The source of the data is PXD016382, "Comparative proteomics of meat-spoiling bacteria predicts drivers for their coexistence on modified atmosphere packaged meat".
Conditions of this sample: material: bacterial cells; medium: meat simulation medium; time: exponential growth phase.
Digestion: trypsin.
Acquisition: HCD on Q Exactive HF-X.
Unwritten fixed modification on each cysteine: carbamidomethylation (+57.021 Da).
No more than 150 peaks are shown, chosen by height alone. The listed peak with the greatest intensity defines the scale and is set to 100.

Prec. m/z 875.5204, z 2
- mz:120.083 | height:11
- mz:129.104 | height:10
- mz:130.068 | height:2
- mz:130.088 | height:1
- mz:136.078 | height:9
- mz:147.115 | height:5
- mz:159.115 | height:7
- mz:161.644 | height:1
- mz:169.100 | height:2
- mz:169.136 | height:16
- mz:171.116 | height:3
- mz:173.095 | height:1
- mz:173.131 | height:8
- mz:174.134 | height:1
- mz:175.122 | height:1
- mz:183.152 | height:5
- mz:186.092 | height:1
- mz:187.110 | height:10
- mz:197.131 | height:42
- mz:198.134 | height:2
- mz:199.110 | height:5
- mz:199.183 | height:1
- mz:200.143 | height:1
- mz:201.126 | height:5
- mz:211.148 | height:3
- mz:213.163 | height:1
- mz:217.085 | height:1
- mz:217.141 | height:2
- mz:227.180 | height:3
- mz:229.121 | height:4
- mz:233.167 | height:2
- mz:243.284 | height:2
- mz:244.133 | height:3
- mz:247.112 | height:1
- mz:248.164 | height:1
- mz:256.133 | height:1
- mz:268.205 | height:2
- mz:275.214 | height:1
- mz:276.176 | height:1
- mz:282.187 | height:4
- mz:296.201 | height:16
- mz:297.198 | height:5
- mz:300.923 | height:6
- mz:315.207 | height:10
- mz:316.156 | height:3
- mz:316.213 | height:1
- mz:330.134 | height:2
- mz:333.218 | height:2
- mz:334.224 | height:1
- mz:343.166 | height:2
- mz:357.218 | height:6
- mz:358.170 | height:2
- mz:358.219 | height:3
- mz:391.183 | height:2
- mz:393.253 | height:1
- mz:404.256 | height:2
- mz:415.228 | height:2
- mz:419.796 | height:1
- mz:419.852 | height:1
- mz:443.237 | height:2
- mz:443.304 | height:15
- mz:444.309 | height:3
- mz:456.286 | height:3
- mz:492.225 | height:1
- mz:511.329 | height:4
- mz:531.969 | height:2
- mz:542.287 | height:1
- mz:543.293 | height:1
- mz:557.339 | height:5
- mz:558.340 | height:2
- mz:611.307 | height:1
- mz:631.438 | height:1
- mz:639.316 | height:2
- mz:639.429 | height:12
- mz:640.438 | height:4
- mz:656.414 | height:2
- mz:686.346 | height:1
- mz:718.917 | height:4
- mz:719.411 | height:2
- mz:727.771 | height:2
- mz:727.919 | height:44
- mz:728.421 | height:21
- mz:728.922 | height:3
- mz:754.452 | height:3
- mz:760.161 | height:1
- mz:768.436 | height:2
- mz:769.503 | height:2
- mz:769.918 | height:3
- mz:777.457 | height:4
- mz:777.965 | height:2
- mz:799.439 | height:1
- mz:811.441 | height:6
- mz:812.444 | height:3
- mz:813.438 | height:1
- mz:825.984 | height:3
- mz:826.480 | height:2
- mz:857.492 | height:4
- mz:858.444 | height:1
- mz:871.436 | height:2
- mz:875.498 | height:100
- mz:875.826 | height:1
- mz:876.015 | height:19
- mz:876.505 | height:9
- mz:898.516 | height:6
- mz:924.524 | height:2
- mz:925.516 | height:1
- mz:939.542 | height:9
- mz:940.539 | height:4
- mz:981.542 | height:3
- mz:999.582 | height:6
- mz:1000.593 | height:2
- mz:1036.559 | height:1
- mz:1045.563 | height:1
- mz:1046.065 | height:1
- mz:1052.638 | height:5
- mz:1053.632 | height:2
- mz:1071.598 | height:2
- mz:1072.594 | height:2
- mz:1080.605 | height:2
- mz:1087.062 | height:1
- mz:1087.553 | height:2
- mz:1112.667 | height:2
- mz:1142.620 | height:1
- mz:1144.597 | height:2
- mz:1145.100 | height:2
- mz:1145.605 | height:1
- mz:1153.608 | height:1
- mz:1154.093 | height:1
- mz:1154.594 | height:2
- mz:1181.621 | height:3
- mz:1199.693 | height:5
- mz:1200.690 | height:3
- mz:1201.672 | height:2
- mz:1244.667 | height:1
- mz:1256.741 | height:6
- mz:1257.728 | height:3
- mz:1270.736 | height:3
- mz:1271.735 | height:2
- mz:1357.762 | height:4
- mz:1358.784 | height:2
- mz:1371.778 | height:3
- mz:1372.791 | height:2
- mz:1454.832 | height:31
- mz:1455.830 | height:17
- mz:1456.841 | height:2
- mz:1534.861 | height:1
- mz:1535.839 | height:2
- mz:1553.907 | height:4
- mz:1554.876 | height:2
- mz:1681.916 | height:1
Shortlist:
#1 VPVPTGSLTELVTVLD(-18.01)K | highly likely
Formula: C80H136N18O25; Theoretical neutral mass: 1748.9924 Da; Precursor mass error: +19.3 ppm; Matched intensity: 43%; Bonds covered: 15 of 16; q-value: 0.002; Measured neutral mass: 1749.026 Da; Order not shown by the fragments: T9-E10
Peak annotations: 129.104 y1-H2O | 130.088 y1-NH3 | 147.115 y1 | 169.136 a2 | 171.116 internal-PT-CO | 173.131 internal-SL-CO | 174.134 internal-SL-CO isotope | 197.131 b2 | 198.134 b2 isotope | 199.110 internal-PT | 201.126 internal-SL | 213.163 internal-LV | 244.133 y2 | 256.133 internal-PTG | 268.205 a3 | 296.201 b3 | 343.166 internal-PTGS | 357.218 y3 | 358.219 y3 isotope | 393.253 b4 | 456.286 y4 | 557.339 y5 | 558.340 y5 isotope | 656.414 y6 | 718.917 y14-H2O(2+) | 727.919 y14(2+) | 728.421 y14(2+) isotope | 728.922 y14(2+) 2nd isotope | 768.436 y15-H2O(2+) | 769.503 y7 | 777.457 y15(2+) | 777.965 y15(2+) isotope | 825.984 y16(2+) | 826.480 y16(2+) isotope | 981.542 b10 | 999.582 y9 | 1000.593 y9 isotope | 1112.667 y10 | 1199.693 y11 | 1200.690 y11 isotope | 1256.741 y12 | 1357.762 y13 | 1454.832 y14 | 1455.830 y14 isotope | 1456.841 y14 2nd isotope | 1553.907 y15